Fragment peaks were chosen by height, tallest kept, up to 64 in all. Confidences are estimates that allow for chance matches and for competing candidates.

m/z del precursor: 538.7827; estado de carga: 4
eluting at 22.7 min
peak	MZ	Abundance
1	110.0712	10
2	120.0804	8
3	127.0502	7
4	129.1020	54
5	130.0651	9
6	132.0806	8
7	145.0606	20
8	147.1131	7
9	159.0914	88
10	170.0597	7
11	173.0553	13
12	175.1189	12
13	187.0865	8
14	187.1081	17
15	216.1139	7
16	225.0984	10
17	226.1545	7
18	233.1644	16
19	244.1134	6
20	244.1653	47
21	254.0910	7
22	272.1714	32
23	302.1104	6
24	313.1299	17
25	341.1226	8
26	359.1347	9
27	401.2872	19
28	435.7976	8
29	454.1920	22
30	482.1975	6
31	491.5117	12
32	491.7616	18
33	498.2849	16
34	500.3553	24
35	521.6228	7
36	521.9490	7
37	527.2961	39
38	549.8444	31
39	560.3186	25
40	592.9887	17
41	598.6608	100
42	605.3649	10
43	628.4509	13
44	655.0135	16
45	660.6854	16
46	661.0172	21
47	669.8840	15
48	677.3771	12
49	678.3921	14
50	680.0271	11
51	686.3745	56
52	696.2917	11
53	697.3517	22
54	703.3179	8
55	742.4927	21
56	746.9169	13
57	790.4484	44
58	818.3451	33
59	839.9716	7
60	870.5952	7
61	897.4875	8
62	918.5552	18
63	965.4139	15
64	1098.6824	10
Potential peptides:
- DGWDVSHQEPMKNKVLLR: very high, 99%
Formula: C94H150N28O28S
Calculated mass: 2151.0895 Da
Mass error: +5.7 ppm
Bonds covered: 13 of 17
Taxon: Akkermansia muciniphila
Explained peaks:
598.6608 → y15 3+
159.0914 → imm W
527.2961 → y13 3+
549.8444 → y9 2+
560.3186 → y14 3+
500.3553 → y4
454.1920 → b8-H2O 2+
742.4927 → y6
661.0172 → y16 3+ iso1
145.0606 → a2
401.2872 → y3
187.1081 → internal VS
660.6854 → y16 3+
498.2849 → y12 3+
669.8840 → y11-NH3 2+
678.3921 → y11 2+
628.4509 → y5
746.9169 → y12 2+
173.0553 → b2
175.1189 → y1
110.0712 → imm H
605.3649 → y10-H2O 2+
225.0984 → internal SH
1098.6824 → y9
359.1347 → b3
435.7976 → y7 2+
897.4875 → y15 2+
341.1226 → b3-H2O
870.5952 → y7
839.9716 → y14 2+
482.1975 → internal SHQE

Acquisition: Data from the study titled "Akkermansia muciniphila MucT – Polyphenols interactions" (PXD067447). Sampled organism(s): Akkermansia muciniphila ATCC BAA-835. Experimental condition: strain: MucT (ATCC BAA-835); material: cells; medium: basal medium; treatment: vehicle control; time: 21 h. Enzyme used for proteolysis: trypsin. Mass spectrometer Orbitrap Exploris 480, fragmentation HCD.